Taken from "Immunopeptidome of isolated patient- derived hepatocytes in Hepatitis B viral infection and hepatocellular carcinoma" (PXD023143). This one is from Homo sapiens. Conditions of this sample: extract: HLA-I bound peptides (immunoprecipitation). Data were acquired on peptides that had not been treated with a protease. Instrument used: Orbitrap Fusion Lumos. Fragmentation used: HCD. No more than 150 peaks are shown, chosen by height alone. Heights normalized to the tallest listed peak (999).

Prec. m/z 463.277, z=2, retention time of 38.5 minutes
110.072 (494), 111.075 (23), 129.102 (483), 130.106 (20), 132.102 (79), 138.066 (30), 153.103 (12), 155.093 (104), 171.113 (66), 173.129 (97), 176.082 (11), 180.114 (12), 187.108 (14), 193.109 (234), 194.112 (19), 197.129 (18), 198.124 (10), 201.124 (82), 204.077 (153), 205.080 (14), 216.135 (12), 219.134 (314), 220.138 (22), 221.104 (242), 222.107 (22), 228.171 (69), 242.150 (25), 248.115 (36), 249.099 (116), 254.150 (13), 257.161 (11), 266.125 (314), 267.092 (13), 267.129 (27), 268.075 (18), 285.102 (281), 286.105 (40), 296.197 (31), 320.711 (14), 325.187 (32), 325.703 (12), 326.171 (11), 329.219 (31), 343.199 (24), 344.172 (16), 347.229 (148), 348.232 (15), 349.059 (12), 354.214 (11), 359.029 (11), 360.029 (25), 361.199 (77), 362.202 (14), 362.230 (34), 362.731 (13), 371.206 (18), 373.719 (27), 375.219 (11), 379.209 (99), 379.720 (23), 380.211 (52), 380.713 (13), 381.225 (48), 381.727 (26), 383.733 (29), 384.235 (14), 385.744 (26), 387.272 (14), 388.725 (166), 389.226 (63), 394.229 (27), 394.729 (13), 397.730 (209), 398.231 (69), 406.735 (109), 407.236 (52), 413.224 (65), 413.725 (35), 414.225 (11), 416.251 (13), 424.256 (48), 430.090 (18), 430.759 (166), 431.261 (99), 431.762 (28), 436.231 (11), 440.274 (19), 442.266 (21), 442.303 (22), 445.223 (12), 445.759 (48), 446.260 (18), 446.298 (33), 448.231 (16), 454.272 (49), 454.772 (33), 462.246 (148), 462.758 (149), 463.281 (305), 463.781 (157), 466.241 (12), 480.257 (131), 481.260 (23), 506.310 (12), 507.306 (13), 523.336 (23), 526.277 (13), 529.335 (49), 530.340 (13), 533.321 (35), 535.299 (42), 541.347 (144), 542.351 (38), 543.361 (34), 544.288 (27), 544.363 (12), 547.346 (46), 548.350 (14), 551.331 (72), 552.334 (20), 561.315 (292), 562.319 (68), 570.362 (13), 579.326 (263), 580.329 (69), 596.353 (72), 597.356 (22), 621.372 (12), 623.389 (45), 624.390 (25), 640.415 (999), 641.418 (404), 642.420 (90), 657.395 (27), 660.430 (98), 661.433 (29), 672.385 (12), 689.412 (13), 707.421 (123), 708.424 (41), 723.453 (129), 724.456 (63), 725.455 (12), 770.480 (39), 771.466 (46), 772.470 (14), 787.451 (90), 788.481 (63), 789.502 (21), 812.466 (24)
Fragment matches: immonium H at 110.072, immonium H 13C at 111.075, y1 at 132.102, KS-18 internal at 198.124, y2-18 at 201.124, KS internal at 216.135, y2 at 219.134, y2 13C at 220.138, VK internal at 228.171, QL internal at 242.150, b2-18 at 248.115, b2-17 at 249.099, b2 at 266.125, b2 13C at 267.129, QLT-18 internal at 325.187, y3-18 at 329.219, QLT internal at 343.199, y3 at 347.229, y3 13C at 348.232, b6(2+) at 354.214, b3-18 at 361.199, b3-18 13C at 362.202, b3 at 379.209, b3 13C at 380.211, y7-18(2+) at 385.744, b7-18(2+) at 388.725, b7-18(2+) 13C at 389.226, b7(2+) at 397.730, b7(2+) 13C at 398.231, TVKS internal at 416.251, QLTV internal at 442.266, LTVK internal at 442.303, y4 at 446.298, prec-18(2+) at 454.272, prec-18(2+) 13C at 454.772, prec(2+) at 463.281, prec(2+) 13C at 463.781, b4 at 480.257, b4 13C at 481.260, y5-18 at 529.335, y5-18 13C at 530.340, y5 at 547.346, y5 13C at 548.350, a5 at 551.331, a5 13C at 552.334, b5-18 at 561.315, b5-18 13C at 562.319, b5 at 579.326, b5 13C at 580.329, y6 at 660.430, y6 13C at 661.433, b6-18 at 689.412, b6 at 707.421, b6 13C at 708.424, y7-18 at 770.480, y7-17 at 771.466, y7-17 13C at 772.470
Candidate: HQLTVKSL 99%
PTMs: none | Calculated mass: 924.5393 Da | Share of listed intensity explained: 44% | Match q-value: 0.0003 | From protein: Protein DOP1B (DOP1B, Q9Y3R5) | Position in protein: 224-231 | Measured neutral mass: 924.539 Da | Order not shown by the fragments: H1-Q2